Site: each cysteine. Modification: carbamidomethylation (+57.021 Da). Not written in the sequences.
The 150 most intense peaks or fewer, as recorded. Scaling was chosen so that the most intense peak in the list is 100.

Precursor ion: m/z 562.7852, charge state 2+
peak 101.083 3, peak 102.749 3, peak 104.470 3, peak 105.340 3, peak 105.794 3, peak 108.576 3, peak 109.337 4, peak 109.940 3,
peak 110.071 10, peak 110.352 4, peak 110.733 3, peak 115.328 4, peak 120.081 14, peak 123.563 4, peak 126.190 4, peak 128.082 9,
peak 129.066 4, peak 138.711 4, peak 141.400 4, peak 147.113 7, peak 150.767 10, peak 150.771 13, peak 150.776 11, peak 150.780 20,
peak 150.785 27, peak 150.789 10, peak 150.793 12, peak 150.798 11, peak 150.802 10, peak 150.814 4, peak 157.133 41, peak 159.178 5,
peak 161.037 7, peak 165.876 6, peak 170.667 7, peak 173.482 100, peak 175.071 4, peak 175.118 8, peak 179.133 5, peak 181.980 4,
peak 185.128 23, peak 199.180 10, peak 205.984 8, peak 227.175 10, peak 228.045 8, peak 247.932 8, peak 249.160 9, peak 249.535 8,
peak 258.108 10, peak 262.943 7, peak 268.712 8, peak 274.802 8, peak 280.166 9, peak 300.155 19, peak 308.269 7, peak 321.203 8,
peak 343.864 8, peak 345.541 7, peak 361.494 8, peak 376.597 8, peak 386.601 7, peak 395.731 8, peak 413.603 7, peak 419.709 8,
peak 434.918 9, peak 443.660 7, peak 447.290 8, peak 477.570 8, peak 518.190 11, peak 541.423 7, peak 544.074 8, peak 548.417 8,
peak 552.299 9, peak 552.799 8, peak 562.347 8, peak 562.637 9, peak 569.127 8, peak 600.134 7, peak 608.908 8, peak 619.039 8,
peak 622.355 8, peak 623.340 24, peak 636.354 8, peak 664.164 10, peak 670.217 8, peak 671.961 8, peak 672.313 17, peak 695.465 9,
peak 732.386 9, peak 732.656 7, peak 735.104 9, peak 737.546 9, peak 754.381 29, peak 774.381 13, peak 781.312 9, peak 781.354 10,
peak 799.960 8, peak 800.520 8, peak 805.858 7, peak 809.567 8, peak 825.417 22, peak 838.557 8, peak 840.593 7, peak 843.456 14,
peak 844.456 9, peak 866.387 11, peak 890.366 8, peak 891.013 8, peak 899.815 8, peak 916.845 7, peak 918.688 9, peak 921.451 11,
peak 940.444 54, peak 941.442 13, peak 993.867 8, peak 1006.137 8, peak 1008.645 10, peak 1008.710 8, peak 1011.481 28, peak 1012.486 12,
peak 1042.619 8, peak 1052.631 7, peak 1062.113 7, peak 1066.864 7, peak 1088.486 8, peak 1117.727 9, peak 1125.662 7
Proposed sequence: LADAMAEYIK 99%
Modifications: none
Molecular formula: C50H81N11O16S
Monoisotopic mass: 1123.5583 Da
Error: -2.2 ppm
Source protein: Uroporphyrinogen decarboxylase (CHLRE_02g076300v5, A0A2K3E068)
Position in protein: 222-231
Taxon: Chlamydomonas reinhardtii
Measured neutral mass: 1123.556 Da
Order not shown by the fragments: E7-I9
Ion assignments: 147.113 -> y1 | 157.133 -> a2 | 185.128 -> b2 | 258.108 -> internal-ADA | 300.155 -> b3 | 552.299 -> y4 | 623.340 -> y5 | 754.381 -> y6 | 825.417 -> y7 | 940.444 -> y8 | 941.442 -> y8 13C | 1011.481 -> y9 | 1012.486 -> y9 13C

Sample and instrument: Sample source (organism): Chlamydomonas reinhardtii. Sample details: material: soluble secretome of mating gametes; extract: SDS-PAGE gel slice, tryptic digest. Proteolytic enzyme: trypsin. Instrument: Orbitrap Fusion, HCD.